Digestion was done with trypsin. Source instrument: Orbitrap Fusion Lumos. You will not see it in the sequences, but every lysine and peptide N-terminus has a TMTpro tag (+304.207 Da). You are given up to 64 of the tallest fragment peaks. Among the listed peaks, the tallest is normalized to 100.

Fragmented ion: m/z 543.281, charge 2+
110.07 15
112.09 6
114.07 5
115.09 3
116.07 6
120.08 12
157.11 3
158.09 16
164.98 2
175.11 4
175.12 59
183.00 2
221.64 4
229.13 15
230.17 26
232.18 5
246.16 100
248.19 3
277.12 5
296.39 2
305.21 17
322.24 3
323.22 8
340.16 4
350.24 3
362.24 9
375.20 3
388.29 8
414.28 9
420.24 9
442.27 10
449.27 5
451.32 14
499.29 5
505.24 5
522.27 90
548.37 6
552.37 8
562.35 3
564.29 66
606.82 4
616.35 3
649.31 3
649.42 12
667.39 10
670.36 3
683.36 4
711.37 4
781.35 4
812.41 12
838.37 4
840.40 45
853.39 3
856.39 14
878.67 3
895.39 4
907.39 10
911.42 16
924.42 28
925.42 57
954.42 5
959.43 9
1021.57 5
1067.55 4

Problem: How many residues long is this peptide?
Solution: 7 residues long.

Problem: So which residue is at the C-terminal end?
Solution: Residue: arginine (R).

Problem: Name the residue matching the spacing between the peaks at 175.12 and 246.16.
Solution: Peak-to-peak difference 71.04; matches alanine (A), residue mass 71.04.

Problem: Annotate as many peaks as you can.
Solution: 175.12: y1 +R, 246.16: y2 +A, 375.20: y3 +E, 522.27: y4 +F, 362.24: b1 +G, 449.27: b2 +S, 564.29: b3 +D, 840.40: b5 +FE, 157.11: y1-H2O, 158.09: y1-NH3, 229.13: y2-NH3, 505.24: y4-NH3, 812.41: a5, 277.12: int(FE), 112.09: imm R-NH3, 120.08: imm F, 305.21: intact tag

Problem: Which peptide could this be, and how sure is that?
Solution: GSDFEAR - high

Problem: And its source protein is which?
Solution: Peroxisomal acyl-coenzyme A oxidase 3 (Acox3, Q9EPL9), residues 541 to 547.

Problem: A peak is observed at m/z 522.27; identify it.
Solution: The ion observed at m/z 522.27 is y4. It represents the last 4 residues (FEAR), charge 1+.